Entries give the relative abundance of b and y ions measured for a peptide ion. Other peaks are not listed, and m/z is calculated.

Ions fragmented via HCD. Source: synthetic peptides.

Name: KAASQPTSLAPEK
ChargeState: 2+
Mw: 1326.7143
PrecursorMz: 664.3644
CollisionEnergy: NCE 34
productMz: [147.113,200.139,271.176,276.155,358.208,373.208,386.203,421.735,442.745,444.245,478.264,486.267,557.329,583.320,644.361,684.367,745.409,771.400,842.462,884.484,955.521,970.520,1057.552,1128.589,1181.616,1199.627]
relInt: [22,6,8,12,4,100,1,2,1,25,1,13,5,1,6,2,3,7,50,10,25,2,10,13,3,13]
ann: ["y1","b2","b3","y2","b4","y3","b8++","y8++","b9++","y4","b10++","b5","y5","b6","y6","b7","y7","b8","y8","b9","b10","y9","y10","y11","b12","y12"]

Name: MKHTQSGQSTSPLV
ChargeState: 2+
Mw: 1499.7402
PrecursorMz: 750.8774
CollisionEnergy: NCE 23
productMz: [260.143,328.223,415.255,587.269,626.308,635.796,692.338,898.420,1086.500,1173.532,1241.612]
relInt: [12,100,17,11,10,16,90,11,13,82,13]
ann: ["b2","y3","y4","b11++","b5","b12++","b13++","b8","b10","b11","y12"]

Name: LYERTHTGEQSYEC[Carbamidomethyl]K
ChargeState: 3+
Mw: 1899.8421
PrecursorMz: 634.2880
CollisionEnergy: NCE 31
productMz: [147.113,277.155,307.143,400.706,436.186,451.230,479.741,544.262,551.229,599.249,608.291,651.807,686.281,748.333,797.860,800.405,812.855,814.340,877.876,894.386,943.383,1000.404,1087.517,1101.452]
relInt: [19,11,100,27,21,39,13,54,19,37,48,34,38,26,65,49,73,25,19,75,13,52,15,33]
ann: ["y1","b2","y2","b6++","y3","b7++","b8++","b9++","y9++","y4","b10++","b11++","y5","y12++","b13++","b6","y13++","y6","b14++","y14++","y7","y8","b9","y9"]

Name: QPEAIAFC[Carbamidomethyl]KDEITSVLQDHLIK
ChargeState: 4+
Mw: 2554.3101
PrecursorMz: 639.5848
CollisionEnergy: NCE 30
productMz: [147.113,187.144,260.197,373.281,377.216,433.758,483.293,510.340,523.260,526.809,546.974,577.332,600.317,625.367,633.874,649.340,673.019,698.396,710.714,753.425,755.909,777.407,819.957,866.509,899.972,965.578,973.506,1009.025,1052.610,1153.658]
relInt: [32,2,18,8,4,34,10,19,3,16,4,17,17,37,8,19,52,3,16,90,9,14,10,100,17,18,5,10,25,15]
ann: ["y1","y3++","y2","y3","y6++","y7++","y8++","y4","b9++","y9++","y14+++","y10++","y15+++","y5","y11++","y16+++","y17+++","y12++","y18+++","y6","y13++","y20+++","y14++","y7","y15++","y8","y16++","y17++","y9","y10"]

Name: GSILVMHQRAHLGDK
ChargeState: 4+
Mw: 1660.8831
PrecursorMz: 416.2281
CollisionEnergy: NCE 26
productMz: [145.061,147.113,214.119,258.145,262.140,319.161,354.525,365.203,398.205,398.725,431.228,432.245,462.754,468.922,505.933,506.617,531.284,569.304,596.804,640.341,646.338,702.880,924.501]
relInt: [13,28,1,4,1,7,7,1,22,4,46,7,13,100,1,18,39,1,92,4,77,33,1]
ann: ["b2","y1","y6+++","b3","y2","y3","y9+++","b10+++","y10+++","y7++","y11+++","y4","y8++","y12+++","b14+++","y13+++","y9++","y5","y10++","y6","y11++","y12++","y8"]

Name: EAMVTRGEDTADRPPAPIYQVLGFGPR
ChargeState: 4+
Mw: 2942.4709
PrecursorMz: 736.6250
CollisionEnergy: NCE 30
productMz: [175.119,201.087,272.172,323.687,329.193,332.127,476.262,518.782,533.283,646.367,688.345,716.828,745.436,766.711,838.435,849.399,871.458,873.494,891.986,915.138,938.817,954.468,978.029,989.436,1035.542,1035.999,1100.029,1149.563,1276.547]
relInt: [5,10,3,3,12,3,18,1,100,97,1,2,44,4,12,50,14,22,4,16,5,74,4,6,2,30,36,11,3]
ann: ["y1","b2","y2","y6++","y3","b3","y4","y9++","y5","y6","b6","b13++","y7","b21+++","y23+++","b16++","y24+++","y8","y16++","y25+++","y26+++","b18++","y18++","b9","y19++","b19++","b20++","b21++","b12"]

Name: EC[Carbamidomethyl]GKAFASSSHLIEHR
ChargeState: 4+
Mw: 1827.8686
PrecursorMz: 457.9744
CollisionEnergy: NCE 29
productMz: [175.119,290.081,312.178,326.842,334.198,355.853,402.727,441.220,446.243,489.759,494.932,513.939,533.275,554.305,567.283,568.794,642.328,667.389,677.847,804.448]
relInt: [19,4,25,3,2,4,21,20,19,26,3,11,100,41,12,72,18,27,23,4]
ann: ["y1","b2","y2","y8+++","y5++","y9+++","y6++","y3","y7++","y8++","y13+++","y14+++","y9++","y4","y15+++","y10++","y11++","y5","y12++","y6"]

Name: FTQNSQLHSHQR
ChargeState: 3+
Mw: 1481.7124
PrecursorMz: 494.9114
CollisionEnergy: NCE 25
productMz: [175.119,249.123,264.138,303.178,332.667,377.182,389.209,453.239,478.733,491.225,496.755,527.268,553.776,617.805,664.327,668.329,706.315,777.411,905.470,992.502]
relInt: [2,24,1,2,2,1,2,2,1,1,13,7,49,100,7,64,1,2,1,1]
ann: ["y1","b2","y4++","y2","y5++","b3","y6++","y7++","b8++","b4","y8++","y4","y9++","y10++","y5","y11++","b6","y6","y7","y8"]

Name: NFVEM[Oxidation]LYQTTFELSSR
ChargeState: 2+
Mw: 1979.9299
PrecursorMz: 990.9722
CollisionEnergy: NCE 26
productMz: [175.119,262.119,262.151,349.183,361.187,462.267,490.230,591.310,637.265,738.378,746.361,750.349,810.882,839.426,860.417,913.412,940.473,1041.471,1068.532,1142.519,1231.595,1344.679,1491.715,1620.757,1719.793,1719.826]
relInt: [6,56,14,43,54,21,17,24,24,24,5,31,3,32,10,23,65,10,84,6,100,37,22,20,3,3]
ann: ["y1","b2","y2","y3","b3","y4","b4","y5","b5","y6","y12++","b6","y13++","y7","y14++","b7","y8","b8","y9","b9","y10","y11","y12","y13","b14","y14"]

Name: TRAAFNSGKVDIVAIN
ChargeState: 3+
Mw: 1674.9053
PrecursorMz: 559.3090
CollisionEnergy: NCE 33
productMz: [133.061,246.145,258.156,400.230,467.249,516.783,547.299,565.314,574.296,630.838,644.361,661.342,680.373,715.891,748.374,805.395,933.490,1032.558,1147.585]
relInt: [91,17,4,13,5,23,19,5,74,100,7,19,35,43,15,20,13,11,12]
ann: ["y1","y2","b2","b4","b9++","b10++","b5","y11++","b11++","b12++","y6","b6","b13++","b14++","b7","b8","b9","b10","b11"]

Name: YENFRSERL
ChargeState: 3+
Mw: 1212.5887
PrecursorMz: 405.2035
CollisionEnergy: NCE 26
productMz: [132.102,252.642,288.203,293.113,330.693,355.666,404.227,407.156,417.246,461.249,504.278,525.770]
relInt: [1,1,1,3,1,1,5,1,1,54,2,100]
ann: ["y1","y4++","y2","b2","y5++","b5++","y6++","b3","y3","y7++","y4","y8++"]

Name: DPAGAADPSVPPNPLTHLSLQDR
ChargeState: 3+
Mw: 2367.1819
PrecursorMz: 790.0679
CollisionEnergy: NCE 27
productMz: [175.119,213.087,266.148,284.124,341.146,412.183,434.735,483.220,590.328,598.247,618.321,647.349,695.875,731.405,744.402,782.332,793.936,837.452,868.464,881.400,885.979,943.492,969.511,979.010,1014.529,1043.040,1078.558,1097.542,1179.648,1390.744,1487.797]
relInt: [3,7,2,11,10,19,1,18,4,22,4,3,3,2,100,1,5,2,3,10,59,10,6,10,3,7,4,2,4,3,9]
ann: ["y1","b2","y4++","b3","b4","b5","y7++","b6","y10++","b7","y5","y11++","y12++","y6","y13++","b9","y14++","y15++","y7","b10","y16++","y17++","y8","y18++","y19++","y20++","y21++","b22++","y10","y12","y13"]

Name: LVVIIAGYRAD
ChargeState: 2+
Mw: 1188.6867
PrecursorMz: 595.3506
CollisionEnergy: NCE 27
productMz: [134.045,205.082,213.160,312.228,361.183,383.198,425.312,489.274,524.246,528.832,538.396,581.268,609.433,652.305,765.389,878.473,977.541,985.619,1076.610]
relInt: [8,3,85,74,6,6,41,3,11,2,11,74,5,98,100,60,58,3,4]
ann: ["y1","y2","b2","b3","y3","y7++","b4","y9++","y4","b10++","b5","y5","b6","y6","y7","y8","y9","b9","y10"]

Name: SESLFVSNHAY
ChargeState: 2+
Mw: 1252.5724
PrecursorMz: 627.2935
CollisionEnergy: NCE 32
productMz: [182.081,217.082,253.118,304.114,390.177,417.198,419.198,501.238,504.220,564.266,591.252,663.335,690.321,837.389,950.473,1001.469,1037.505]
relInt: [5,100,2,57,29,8,3,3,11,3,46,1,43,53,10,1,24]
ann: ["y1","b2","y2","b3","y3","b4","y7++","b9++","y4","b5","y5","b6","y6","y7","y8","b9","y9"]